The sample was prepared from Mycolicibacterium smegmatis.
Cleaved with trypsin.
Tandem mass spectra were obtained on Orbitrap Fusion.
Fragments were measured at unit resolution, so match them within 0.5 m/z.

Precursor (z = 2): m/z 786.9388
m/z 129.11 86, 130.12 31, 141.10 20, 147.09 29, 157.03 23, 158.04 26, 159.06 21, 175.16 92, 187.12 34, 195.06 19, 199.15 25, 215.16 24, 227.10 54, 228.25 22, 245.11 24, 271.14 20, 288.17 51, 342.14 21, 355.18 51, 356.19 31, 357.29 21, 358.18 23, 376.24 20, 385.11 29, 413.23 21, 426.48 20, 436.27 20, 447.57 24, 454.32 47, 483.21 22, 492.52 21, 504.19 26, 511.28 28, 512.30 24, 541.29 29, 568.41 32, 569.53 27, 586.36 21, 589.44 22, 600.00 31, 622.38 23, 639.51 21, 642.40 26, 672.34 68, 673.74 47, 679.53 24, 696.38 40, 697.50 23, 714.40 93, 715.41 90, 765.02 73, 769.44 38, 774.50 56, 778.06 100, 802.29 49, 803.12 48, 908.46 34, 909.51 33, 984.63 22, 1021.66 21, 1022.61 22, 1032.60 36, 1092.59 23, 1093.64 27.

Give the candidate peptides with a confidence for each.
ITGLREEGGALTLSR
Match probability: 0.99
Other contenders: none

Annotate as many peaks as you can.
157.03 y1-H2O; 158.04 y1-NH3; 175.16 y1; 187.12 a2; 215.16 b2; 245.11 y2-NH3; 358.18 y3-NH3; 385.11 b4; 541.29 b5; 589.44 y5; 600.00 b12^2; 642.40 a6 or y6-H2O; 774.50 y8; 778.06 precursor-H2O^2; 984.63 b10; 1032.60 y10

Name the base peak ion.
m/z: 778.06 | Ion: precursor-H2O^2 | Description: the whole peptide after loss of water

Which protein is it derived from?
Oxppcycle protein OpcA (opcA, I7G8F6), residues 17 to 31.

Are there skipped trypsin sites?
Count: 1. Location: after R5.

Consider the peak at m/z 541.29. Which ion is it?
The peak at m/z 541.29 belongs to b5, i.e. the first 5 residues (ITGLR), charge 1+.